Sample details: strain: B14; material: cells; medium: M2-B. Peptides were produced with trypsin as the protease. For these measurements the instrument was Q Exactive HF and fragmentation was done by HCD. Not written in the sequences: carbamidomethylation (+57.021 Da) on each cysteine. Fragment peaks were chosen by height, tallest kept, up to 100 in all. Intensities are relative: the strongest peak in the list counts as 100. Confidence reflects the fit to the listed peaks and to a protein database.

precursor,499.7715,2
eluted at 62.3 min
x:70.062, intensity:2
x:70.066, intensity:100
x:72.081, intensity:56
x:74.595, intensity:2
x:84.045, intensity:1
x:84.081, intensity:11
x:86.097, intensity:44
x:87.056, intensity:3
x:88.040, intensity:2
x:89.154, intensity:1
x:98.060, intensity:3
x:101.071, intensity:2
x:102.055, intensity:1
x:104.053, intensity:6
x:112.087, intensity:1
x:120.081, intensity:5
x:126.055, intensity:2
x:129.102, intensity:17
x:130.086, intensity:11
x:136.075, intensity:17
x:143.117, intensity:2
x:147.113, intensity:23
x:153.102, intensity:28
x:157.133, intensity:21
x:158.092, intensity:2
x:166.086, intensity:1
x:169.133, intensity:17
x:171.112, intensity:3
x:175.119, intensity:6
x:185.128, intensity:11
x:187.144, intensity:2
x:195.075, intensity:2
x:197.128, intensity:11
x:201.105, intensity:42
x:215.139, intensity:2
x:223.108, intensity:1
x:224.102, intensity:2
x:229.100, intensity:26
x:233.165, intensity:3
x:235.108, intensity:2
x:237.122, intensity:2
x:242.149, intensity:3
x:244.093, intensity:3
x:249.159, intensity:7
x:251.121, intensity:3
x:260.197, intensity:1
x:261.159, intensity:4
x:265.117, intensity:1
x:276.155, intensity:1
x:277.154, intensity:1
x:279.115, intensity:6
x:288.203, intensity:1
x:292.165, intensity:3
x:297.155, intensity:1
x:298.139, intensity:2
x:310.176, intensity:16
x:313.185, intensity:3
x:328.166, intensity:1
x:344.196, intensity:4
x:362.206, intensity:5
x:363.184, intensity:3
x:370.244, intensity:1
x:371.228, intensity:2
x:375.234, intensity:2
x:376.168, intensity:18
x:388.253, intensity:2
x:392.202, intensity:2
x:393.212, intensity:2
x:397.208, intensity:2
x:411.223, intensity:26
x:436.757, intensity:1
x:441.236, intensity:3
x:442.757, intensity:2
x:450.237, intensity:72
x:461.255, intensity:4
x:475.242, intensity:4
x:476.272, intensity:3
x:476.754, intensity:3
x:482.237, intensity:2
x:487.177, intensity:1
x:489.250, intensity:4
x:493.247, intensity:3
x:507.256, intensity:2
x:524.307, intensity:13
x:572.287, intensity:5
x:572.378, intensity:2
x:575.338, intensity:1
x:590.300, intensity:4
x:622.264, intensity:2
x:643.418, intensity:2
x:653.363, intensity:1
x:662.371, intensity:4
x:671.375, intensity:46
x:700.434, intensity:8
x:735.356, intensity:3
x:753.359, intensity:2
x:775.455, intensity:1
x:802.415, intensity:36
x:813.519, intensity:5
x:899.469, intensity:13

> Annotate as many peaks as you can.
y1+ 147.113, y2+ 310.176, y3+ 411.223, y4+ 524.307, y5+ 671.375, y6+ 802.415, y7+ 899.469, y7++ 450.237, b2+ 197.128, b3+ 328.166, y1-H2O+ 129.102, y1-NH3+ 130.086, y2-H2O+ 292.165, y3-H2O+ 393.212, y5-H2O+ 653.363, y7-H2O++ 441.236, a2+ 169.133, int. IT-CO 187.144, int. PM-CO 201.105, int. IT 215.139, int. PM 229.100, int. FI-CO 233.165, int. TY-CO 237.122, int. MF-CO 251.121, int. FI 261.159, int. TY 265.117, int. MF 279.115, int. FIT-H2O 344.196, int. FIT 362.206, int. PMF 376.168, int. MFI 392.202, int. PMFI 489.250, int. MFIT 493.247, int. PMFIT 590.300, int. PMFITY 753.359, imm(P) 70.066, imm(V) 72.081, imm(K-NH3) 84.081, imm(L/I) 86.097, imm(M) 104.053, imm(F) 120.081, imm(Y) 136.075

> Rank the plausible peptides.
VPMFITYK
Estimated probability: 99%
Also possible: none close
Likely also present: AILGAAIQLK/2 at m/z 499.32, with b2+ 185.128, y2+ 260.197, y3+ 388.253, y5+ 572.378, y7+ 700.434, y8+ 813.519